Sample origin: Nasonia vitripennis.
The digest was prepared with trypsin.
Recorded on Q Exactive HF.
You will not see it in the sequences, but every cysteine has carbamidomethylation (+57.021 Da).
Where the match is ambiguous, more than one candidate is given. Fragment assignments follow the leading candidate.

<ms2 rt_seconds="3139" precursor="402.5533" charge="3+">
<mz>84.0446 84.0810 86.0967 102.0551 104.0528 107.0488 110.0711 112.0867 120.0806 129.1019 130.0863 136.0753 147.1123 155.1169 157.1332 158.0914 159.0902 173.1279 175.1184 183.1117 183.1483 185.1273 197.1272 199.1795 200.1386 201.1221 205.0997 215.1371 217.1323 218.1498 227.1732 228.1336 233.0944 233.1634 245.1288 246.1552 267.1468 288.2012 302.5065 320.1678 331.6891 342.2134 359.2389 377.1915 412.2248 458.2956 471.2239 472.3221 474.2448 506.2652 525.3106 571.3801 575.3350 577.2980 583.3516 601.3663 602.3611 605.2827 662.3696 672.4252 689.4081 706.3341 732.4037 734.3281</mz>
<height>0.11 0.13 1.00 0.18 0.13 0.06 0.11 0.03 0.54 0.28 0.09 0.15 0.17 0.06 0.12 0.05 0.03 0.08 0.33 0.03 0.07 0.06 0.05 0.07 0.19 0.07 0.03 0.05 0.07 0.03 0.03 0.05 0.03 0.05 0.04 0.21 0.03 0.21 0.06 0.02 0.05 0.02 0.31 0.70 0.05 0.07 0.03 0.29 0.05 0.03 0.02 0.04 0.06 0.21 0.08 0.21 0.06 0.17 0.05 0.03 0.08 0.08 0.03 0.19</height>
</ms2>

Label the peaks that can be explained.
84.0446 -> E-H2O immonium | 86.0967 -> L/I immonium | 102.0551 -> E immonium | 104.0528 -> M immonium | 112.0867 -> R-NH3 immonium | 136.0753 -> Y immonium | 157.1332 -> int LA-CO | 158.0914 -> y1-NH3+ | 175.1184 -> y1+ | 185.1273 -> int LA | 199.1795 -> int LL-CO | 227.1732 -> int LL | 246.1552 -> y2+ | 320.1678 -> b2+ | 342.2134 -> y3-NH3+ | 359.2389 -> y3+ | 377.1915 -> b3+ | 471.2239 -> int PMEL | 472.3221 -> y4+ | 474.2448 -> b4+ | 583.3516 -> y5-H2O+ | 601.3663 -> y5+ | 605.2827 -> b5+ | 706.3341 -> a6+ | 732.4037 -> y6+ | 734.3281 -> b6+

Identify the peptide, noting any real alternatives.
RYGPMELLAR
Confidence: confident, 99%
Other candidates: none close

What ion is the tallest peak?
That's L/I immonium at m/z 86.0967, in other words the immonium ion of leucine or isoleucine.

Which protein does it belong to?
Alpha/beta hydrolase fold-3 domain-containing protein (A0A7M7GFA3), residues 19 to 28.